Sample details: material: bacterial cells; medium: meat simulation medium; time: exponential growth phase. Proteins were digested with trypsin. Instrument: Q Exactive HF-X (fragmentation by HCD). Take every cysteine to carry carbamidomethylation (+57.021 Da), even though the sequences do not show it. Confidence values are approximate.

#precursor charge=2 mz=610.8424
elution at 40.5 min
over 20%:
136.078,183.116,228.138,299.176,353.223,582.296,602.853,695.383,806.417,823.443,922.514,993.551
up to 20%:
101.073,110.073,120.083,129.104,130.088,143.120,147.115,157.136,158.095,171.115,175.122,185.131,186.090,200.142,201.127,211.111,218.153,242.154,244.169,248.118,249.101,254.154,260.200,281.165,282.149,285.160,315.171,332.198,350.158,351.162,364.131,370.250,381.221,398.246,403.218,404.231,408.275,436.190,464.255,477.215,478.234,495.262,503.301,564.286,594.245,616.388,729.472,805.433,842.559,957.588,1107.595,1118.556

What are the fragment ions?
y1 +K = 147.12 | y2 +A = 218.15 | y3 +N = 332.20 | y4 +Y = 495.26 | y5 +S = 582.30 | y6 +L = 695.38 | y7 +Q = 823.44 | y8 +V = 922.51 | y9 +A = 993.55 | y10 +N = 1107.60 | b2 +LN = 228.14 | b3 +A = 299.18 | b4 +V = 398.25 | y1-H2O = 129.10 | y1-NH3 = 130.09 | y2-NH3 = 201.13 | y3-NH3 = 315.17 | y4-NH3 = 478.23 | y5-H2O = 564.29 | y7-H2O = 805.43 | y7-NH3 = 806.42 | y7-H2O++ = 403.22 | b2-NH3 = 211.11 | b3-H2O = 281.17 | b3-NH3 = 282.15 | b4-NH3 = 381.22 | a2 = 200.14 | a4 = 370.25 | internal AV-CO = 143.12 | internal NA-CO = 158.10 | internal AV = 171.12 | internal NA = 186.09 | internal QL = 242.15 | internal NAV = 285.16 | internal SYNA = 436.19 | Q immonium = 101.07 | Y immonium = 136.08

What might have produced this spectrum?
{"LNAVQLSYNAK": "99%"}

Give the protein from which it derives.
Elongation factor 4 (lepA, A0A1D2JX39, Brochothrix thermosphacta), residues 65 to 75.